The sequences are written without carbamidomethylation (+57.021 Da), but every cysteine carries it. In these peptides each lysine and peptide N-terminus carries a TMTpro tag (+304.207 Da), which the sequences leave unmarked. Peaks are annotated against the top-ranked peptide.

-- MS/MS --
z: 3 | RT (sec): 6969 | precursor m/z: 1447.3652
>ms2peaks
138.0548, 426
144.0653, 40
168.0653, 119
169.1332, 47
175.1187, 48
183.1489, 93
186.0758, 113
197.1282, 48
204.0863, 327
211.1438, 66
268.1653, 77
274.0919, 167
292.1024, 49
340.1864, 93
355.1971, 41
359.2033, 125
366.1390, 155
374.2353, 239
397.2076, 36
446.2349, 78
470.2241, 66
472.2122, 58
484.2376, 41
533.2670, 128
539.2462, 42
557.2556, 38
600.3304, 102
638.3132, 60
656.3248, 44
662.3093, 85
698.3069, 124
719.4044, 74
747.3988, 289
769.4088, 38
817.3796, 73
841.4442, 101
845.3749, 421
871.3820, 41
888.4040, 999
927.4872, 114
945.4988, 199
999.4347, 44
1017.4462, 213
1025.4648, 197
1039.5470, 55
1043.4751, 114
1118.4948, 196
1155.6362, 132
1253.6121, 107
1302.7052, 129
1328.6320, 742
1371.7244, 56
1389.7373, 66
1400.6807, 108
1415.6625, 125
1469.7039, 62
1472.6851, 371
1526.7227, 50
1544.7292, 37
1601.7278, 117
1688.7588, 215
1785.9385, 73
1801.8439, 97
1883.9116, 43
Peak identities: {"y1": 175.1187, "y3": 359.2033, "y4": 446.2349, "y5": 533.2670, "y6": 662.3093, "y8": 888.4040, "y9": 1017.4462, "y10": 1118.4948, "y12": 1328.6320, "y13": 1415.6625, "y14": 1472.6851, "y15": 1601.7278, "y16": 1688.7588, "y17": 1801.8439, "b1": 472.2122, "b3": 698.3069, "b4": 845.3749, "b6": 1043.4751, "b8": 1253.6121, "b9": 1400.6807, "b11": 1544.7292, "b14": 1883.9116, "y8-NH3": 871.3820, "y9-H2O": 999.4347, "b3-H3PO4": 600.3304, "b4-H3PO4": 747.3988, "b6-H3PO4": 945.4988, "b6-H2O": 1025.4648, "b8-H3PO4": 1155.6362, "b9-H3PO4": 1302.7052, "b10-H3PO4": 1389.7373, "b10-H2O": 1469.7039, "b11-H2O": 1526.7227, "b14-H3PO4": 1785.9385, "a4": 817.3796, "int PV-CO": 169.1332, "int PL-CO": 183.1489, "int PV": 197.1282, "int PL": 211.1438, "int GPL": 268.1653, "int PLE": 340.1864, "int SGPL": 355.1971, "int GPLE": 397.2076, "int PVASD": 470.2241, "int PVASDS": 557.2556}
ID: S(ph)PEFPTPLFSGPLEPVASDSVLSEGSPLTEPEESSPSR, firm
Modifications: phosphorylation on S1
Formula: C182[13C]7H293N42[15N]2O70P
Monoisotopic mass: 4339.0633 Da
Intensity explained: 75%
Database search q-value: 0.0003
Protein's organism: Rattus norvegicus
Neutral mass: 4339.074 Da

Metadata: Sample source (organism): Rattus norvegicus. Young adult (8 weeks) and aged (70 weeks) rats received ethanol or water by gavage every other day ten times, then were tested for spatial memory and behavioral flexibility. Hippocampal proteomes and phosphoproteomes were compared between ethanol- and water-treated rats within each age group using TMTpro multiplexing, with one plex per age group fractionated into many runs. The sample: material: hippocampus; time: young adult (8 weeks old at start); extract: phosphopeptide enrichment; tmt mix: ethanol gavage and water gavage rats; fraction: 3. Digestion was done with trypsin. MS/MS acquired on Q Exactive HF.